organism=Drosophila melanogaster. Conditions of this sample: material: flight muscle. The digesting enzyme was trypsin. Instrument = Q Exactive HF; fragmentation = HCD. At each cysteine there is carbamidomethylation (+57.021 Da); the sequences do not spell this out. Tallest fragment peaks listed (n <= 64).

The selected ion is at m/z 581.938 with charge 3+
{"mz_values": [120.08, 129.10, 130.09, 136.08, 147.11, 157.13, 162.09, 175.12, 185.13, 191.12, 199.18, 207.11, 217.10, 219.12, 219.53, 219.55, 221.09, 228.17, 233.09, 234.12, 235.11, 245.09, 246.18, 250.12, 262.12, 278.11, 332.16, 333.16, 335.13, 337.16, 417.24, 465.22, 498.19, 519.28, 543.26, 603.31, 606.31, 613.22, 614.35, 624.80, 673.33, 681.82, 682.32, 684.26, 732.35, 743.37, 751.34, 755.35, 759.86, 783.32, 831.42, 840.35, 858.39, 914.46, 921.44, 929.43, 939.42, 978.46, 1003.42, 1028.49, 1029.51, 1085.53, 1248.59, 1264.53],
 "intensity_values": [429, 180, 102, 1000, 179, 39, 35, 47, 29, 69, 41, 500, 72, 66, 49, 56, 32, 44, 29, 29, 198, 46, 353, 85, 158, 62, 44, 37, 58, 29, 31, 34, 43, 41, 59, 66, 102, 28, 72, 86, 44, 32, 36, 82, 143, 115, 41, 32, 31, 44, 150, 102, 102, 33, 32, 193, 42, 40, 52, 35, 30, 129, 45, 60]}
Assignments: 147.11 is y1 +K | 246.18 is y2 +V | 519.28 is y5 +TGD | 606.31 is y6 +S | 743.37 is y7 +H | 858.39 is y8 +D | 929.43 is y9 +A | 465.22 is y9++ | 1028.49 is y10 +V | 1085.53 is y11 +G | 543.26 is y11++ | 1248.59 is y12 +Y | 624.80 is y12++ | 681.82 is y13++ +N | 755.35 is y14++ +F | 235.11 is b2 +YA | 129.10 is y1-H2O | 130.09 is y1-NH3 | 228.17 is y2-H2O | 217.10 is b2-H2O | 207.11 is a2 | 191.12 is internal AF-CO | 219.12 is internal AF | 221.09 is internal YG | 234.12 is internal FN-CO | 250.12 is internal NY-CO | 262.12 is internal FN | 278.11 is internal NY | 333.16 is internal AFN | 335.13 is internal NYG | 120.08 is imm. F | 136.08 is imm. Y | 682.32 is y13++ M+1
Possible identities:
#1 YAFNYGVADHSTGDVK	near certain, 99%
Calculated mass: 1742.7900 Da
Share of listed intensity explained: 74%
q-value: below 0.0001
Source protein: Cuticular protein 62Bb, isoform A (Cpr62Bb, Q9W078)
Location: 35-50
Order not fixed by the main ion series: Y1-A2, T12-D14